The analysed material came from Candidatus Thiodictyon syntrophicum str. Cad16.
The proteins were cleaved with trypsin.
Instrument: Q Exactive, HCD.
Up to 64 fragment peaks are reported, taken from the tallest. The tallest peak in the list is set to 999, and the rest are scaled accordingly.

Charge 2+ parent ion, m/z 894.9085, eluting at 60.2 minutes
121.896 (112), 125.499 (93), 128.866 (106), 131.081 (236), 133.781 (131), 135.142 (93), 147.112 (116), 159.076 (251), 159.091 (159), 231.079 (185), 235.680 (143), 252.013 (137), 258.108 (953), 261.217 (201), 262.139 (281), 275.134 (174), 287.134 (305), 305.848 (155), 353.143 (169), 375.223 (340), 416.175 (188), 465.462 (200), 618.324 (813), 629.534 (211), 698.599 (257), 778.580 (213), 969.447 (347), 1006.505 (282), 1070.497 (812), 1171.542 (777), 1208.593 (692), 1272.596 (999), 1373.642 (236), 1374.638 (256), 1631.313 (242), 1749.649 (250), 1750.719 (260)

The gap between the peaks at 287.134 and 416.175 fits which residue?
They sit 129.041 apart, and that matches glutamate (E) (residue mass 129.043).

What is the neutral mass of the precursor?
1787.802 Da; that is (m/z − 1.00728) times 2.

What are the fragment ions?
  147.112 y(1)+ +K
  262.139 y(2)+ +D
  375.223 y(3)+ +I
  618.324 y(5)+ +GW
  969.447 y(8)+ +GFM[Oxidation]
  1070.497 y(9)+ +T
  1171.542 y(10)+ +T
  1272.596 y(11)+ +T
  1373.642 y(12)+ +T
  159.076 b(2)+ +SA
  287.134 b(3)+ +Q
  416.175 b(4)+ +E
  1208.593 y(11)-CH4SO+
  131.081 a(2)+
  258.108 internal QE
  159.091 W immonium
  1374.638 y(12)+ M+1

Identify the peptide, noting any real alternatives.
SAQETTTTGFM[Oxidation]GWIDK (99%)

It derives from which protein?
Cytochrome b (THSYN_11675, A0A2K8U7M7), residues 2 to 17.

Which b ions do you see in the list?
b2, b3 and b4.

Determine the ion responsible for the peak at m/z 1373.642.
m/z: 1373.642 | Ion: y(12)+ | Description: the last 12 residues (TTTTGFMGWIDK), charge 1+